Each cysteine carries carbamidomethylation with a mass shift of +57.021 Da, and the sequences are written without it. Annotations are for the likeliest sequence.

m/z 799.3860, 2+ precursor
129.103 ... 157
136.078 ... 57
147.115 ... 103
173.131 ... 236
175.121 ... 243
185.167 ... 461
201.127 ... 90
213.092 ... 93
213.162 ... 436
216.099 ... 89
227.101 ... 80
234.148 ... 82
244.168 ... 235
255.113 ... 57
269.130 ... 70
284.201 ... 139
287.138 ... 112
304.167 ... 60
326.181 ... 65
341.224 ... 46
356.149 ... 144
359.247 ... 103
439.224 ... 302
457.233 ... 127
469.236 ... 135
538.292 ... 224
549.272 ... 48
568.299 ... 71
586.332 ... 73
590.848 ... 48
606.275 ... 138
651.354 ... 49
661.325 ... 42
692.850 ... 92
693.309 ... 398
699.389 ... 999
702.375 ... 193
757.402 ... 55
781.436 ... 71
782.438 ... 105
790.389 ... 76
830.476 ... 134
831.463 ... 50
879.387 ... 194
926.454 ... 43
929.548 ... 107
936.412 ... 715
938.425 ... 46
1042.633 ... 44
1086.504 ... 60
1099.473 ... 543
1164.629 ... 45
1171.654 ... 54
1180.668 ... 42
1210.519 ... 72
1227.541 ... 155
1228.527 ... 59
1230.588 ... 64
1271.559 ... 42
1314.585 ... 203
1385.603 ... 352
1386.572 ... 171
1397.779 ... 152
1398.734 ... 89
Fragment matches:
936.412 → y8
1099.473 → y9
185.167 → a2
213.162 → b2
693.309 → y6
1385.603 → y12
175.121 → y1
1314.585 → y11
879.387 → y7
1227.541 → y10
284.201 → b3
606.275 → y5
287.138 → y2-17
216.099 → internal SQ
790.389 → precursor-18^2
1210.519 → y10-17
304.167 → y2
136.078 → imm(Y)
Ranking:
1. LVASQYGWSGNMER, high, 99%
Modified residues: none | Formula: C69H104N20O22S | Backbone bonds with an ion: 10 of 13 | Specificity: one end was not made by the enzyme | Order not fixed by the main ion series: L1-V2, G10-M12

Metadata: organism=Homo sapiens. Conditions of this sample: strain: HK-2; material: cells. The protease used was trypsin. Which instrument and fragmentation? Q Exactive and HCD.